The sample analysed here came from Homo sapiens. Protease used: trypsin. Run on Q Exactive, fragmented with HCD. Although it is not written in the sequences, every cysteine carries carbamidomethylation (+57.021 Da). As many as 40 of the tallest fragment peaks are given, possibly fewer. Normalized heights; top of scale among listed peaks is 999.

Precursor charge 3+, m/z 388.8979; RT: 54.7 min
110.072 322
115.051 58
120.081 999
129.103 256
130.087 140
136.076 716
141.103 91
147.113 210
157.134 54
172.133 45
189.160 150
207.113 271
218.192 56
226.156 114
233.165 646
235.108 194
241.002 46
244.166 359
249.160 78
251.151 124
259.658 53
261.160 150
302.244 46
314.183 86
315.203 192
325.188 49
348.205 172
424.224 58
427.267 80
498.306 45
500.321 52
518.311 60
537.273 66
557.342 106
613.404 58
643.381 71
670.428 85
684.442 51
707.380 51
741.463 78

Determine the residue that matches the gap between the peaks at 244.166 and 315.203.
Gap of 71.037 observed, consistent with residue mass 71.037 for alanine (A).

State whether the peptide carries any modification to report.
Yes. Modification entry: a diglycine remnant of ubiquitin on K6.

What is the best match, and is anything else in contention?
1) FIYALK[GG]APK (prob. 0.99)

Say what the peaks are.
{"imm. F": 120.081, "y1-H2O": 129.103, "y1-NH3": 130.087, "imm. Y": 136.076, "y1": 147.113, "YA-CO internal": 207.113, "y2-H2O": 226.156, "a2": 233.165, "YA internal": 235.108, "y2": 244.166, "b2": 261.160, "K[GG]A internal": 314.183, "y3": 315.203, "b3": 424.224, "ALK[GG] internal": 427.267, "ALK[GG]A internal": 498.306, "y4": 557.342, "y5": 670.428, "y6": 741.463}

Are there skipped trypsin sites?
No site was missed.

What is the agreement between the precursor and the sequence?
The m/z calculates to 388.8974, so the error is +1.4 ppm.